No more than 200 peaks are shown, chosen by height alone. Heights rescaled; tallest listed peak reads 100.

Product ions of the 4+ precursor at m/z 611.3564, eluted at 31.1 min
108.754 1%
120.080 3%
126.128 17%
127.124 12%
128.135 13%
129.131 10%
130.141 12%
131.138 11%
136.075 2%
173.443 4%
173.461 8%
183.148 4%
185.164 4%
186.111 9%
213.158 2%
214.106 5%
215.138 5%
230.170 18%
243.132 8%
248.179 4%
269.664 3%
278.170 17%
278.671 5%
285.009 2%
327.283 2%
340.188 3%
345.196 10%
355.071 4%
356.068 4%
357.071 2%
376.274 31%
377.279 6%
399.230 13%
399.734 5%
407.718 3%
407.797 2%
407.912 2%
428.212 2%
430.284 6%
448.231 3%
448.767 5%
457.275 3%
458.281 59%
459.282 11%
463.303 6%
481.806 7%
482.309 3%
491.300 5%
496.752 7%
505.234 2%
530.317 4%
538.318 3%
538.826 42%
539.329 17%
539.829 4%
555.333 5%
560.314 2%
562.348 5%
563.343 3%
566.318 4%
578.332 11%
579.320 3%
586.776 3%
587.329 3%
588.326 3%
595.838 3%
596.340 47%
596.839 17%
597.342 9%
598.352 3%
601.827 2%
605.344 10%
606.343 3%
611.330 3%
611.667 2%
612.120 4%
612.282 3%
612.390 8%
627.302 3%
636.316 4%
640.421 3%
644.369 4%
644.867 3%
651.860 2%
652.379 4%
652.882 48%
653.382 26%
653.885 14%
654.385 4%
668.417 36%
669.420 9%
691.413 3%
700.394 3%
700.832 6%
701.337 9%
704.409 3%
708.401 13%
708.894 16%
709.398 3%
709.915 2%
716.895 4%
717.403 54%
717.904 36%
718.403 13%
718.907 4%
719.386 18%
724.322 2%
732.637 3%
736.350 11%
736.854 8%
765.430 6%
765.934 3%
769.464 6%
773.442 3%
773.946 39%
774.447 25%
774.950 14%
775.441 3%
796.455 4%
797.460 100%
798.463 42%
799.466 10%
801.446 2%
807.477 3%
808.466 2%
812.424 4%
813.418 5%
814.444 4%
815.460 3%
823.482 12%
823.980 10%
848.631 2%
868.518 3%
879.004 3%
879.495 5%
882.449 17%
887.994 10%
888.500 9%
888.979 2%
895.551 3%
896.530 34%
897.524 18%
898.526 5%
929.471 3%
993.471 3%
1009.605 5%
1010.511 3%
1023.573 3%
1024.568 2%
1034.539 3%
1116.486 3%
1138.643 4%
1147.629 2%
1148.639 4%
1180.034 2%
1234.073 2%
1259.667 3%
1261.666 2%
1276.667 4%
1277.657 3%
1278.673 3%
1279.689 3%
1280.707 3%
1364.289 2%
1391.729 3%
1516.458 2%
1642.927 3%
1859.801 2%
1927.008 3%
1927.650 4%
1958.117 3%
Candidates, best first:
  (+229.16)-DIPIEVLELDNK(+229.16)NDK(+229.16) [0.99]
PTMs: a TMT 6/10/11-plex tag on the N-terminus, a TMT 6/10/11-plex tag on K12 and a TMT 6/10/11-plex tag on K15
Molecular formula: C100[13C]12H187N22[15N]3O34
Calculated monoisotopic mass: 2441.3986 Da
Cleavages seen: 14 of 14
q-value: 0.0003
Explained peaks:
126.128,tag reporter
127.124,tag reporter
128.135,tag reporter
129.131,tag reporter
130.141,tag reporter
131.138,tag reporter
185.164,internal VL-CO
213.158,internal VL
215.138,internal IE-CO
230.170,whole tag
243.132,internal IE
340.188,internal PIE
345.196,b1
376.274,y1
377.279,y1 13C
430.284,a2
458.281,b2
459.282,b2 13C
481.806,y4^2
482.309,y4^2 13C
491.300,y2
530.317,y5-NH3^2
538.826,y5^2
539.329,y5^2 13C
539.829,y5^2 13C2
555.333,b3
587.329,y3-H2O
596.340,y6^2
596.839,y6^2 13C
597.342,y6^2 13C2
605.344,y3
606.343,y3 13C
640.421,a4
644.369,y7-NH3^2
644.867,y7-NH3^2 13C
652.882,y7^2
653.382,y7^2 13C
653.885,y7^2 13C2
654.385,y7^2 13C3
668.417,b4
669.420,b4 13C
708.401,y8-H2O^2
708.894,y8-NH3^2
709.398,y8-NH3^2 13C
717.403,y8^2
717.904,y8^2 13C
718.403,y8^2 13C2
718.907,y8^2 13C3
765.430,y9-NH3^2
765.934,y9-NH3^2 13C
769.464,a5
773.946,y9^2
774.447,y9^2 13C
774.950,y9^2 13C2
797.460,b5
798.463,b5 13C
799.466,b5 13C2
823.482,y10^2
823.980,y10^2 13C
879.004,y11-H2O^2
879.495,y11-NH3^2
887.994,y11^2
888.500,y11^2 13C
896.530,b6
1009.605,b7
1138.643,b8

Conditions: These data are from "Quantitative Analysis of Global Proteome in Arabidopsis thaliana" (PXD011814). The biological source of the sample is Arabidopsis thaliana. The sample: material: seedling. Digest: trypsin. Fragment spectra were generated by HCD and measured on Q Exactive.